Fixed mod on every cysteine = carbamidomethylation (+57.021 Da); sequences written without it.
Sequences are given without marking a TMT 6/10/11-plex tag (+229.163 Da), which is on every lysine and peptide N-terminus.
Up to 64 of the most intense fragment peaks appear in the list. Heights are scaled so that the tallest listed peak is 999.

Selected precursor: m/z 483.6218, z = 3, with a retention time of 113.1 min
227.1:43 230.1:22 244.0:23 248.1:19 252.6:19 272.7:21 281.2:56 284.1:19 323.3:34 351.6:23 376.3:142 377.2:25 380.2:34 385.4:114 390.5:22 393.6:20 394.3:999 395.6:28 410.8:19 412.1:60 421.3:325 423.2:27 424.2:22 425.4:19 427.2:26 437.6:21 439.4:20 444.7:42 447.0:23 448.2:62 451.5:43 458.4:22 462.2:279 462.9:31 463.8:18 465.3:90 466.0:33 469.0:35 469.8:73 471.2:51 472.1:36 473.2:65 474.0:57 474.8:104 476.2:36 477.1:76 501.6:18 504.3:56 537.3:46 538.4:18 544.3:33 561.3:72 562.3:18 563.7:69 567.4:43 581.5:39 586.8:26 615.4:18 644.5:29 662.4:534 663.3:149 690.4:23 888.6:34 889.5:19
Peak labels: 376.3 y_1, 504.3 y_2, 690.4 y_4, 394.3 y_5^2, 476.2 b_2, 662.4 b_4, 380.2 b_5^2, 888.6 b_6, 444.7 b_6^2, 473.2 b_7^2, 544.3 y_3-NH3, 385.4 y_5-H2O^2, 377.2 y_1+i, 663.3 b_4+i, 889.5 b_6+i
Candidate peptides: {"VFSVPEGQK": "firm"}
Chemical formula: C61[13C]8H111N13[15N]2O18
Monoisotopic mass: 1447.8441 Da
Precursor error: -0.3 ppm
Share of listed intensity explained: 50%
Bond coverage: 6 of 8
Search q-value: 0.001
Residues whose order the peaks leave open: V1-F2, S3-V4

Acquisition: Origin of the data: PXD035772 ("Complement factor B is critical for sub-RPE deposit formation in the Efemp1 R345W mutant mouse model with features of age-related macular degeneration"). The material is from Mus musculus. Whole eyes minus lens; reduction, alkylation, ethanol-chloroform precipitation, trypsin digestion, TMT11 labelling, pooled, high-pH reversed-phase fractionation into 12 fractions, SPS-MS3 on Orbitrap Fusion Lumos. Protease used: trypsin. The peptide ions were fragmented by CID; the mass spectrometer was Orbitrap Fusion Lumos. Fragment tolerance: 0.5 m/z.